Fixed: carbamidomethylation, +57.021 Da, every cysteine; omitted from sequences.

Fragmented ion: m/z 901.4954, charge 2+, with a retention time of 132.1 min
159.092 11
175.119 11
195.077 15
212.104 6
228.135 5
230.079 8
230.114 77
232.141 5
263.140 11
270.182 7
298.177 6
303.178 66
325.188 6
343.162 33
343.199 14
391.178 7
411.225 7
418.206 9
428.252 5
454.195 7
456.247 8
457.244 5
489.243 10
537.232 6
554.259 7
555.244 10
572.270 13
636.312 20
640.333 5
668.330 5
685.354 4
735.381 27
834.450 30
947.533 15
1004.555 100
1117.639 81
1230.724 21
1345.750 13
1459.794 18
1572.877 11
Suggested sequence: TQLNDIIGLVVFADAGR, 50% / TQLNDIIGIVVFADAGR, 50%
The I/L forms fit the peaks equally well.
Peak labels under the best match: 1004.555 y10; 1117.639 y11; 230.114 b2; 303.178 y3; 343.162 internal-LND; 834.450 y8; 735.381 y7; 1230.724 y12; 636.312 y6; 1459.794 y14; 947.533 y9; 343.199 b3; 1345.750 y13; 572.270 b5; 1572.877 y15; 175.119 y1; 489.243 y5; 555.244 b5-NH3; 418.206 y4; 230.079 internal-ND; 456.247 internal-LNDI; 270.182 internal-GLV; 554.259 b5-H2O; 212.104 b2-H2O; 325.188 b3-H2O; 228.135 internal-LN; 668.330 b6-NH3; 232.141 y2; 457.244 b4; 685.354 b6

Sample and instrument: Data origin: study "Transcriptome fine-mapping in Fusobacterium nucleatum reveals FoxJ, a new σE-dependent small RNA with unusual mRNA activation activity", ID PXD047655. Sampled organism(s): Fusobacterium nucleatum subsp. nucleatum ATCC 23726. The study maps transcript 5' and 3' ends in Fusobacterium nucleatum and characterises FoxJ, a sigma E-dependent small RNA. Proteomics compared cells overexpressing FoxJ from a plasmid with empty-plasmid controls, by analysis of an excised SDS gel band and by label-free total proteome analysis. Sample details: strain: ATCC 23726; material: cells; genome: NZ_CP028109.1. The digesting enzyme was trypsin. MS2 spectra: HCD, acquired on Orbitrap Fusion.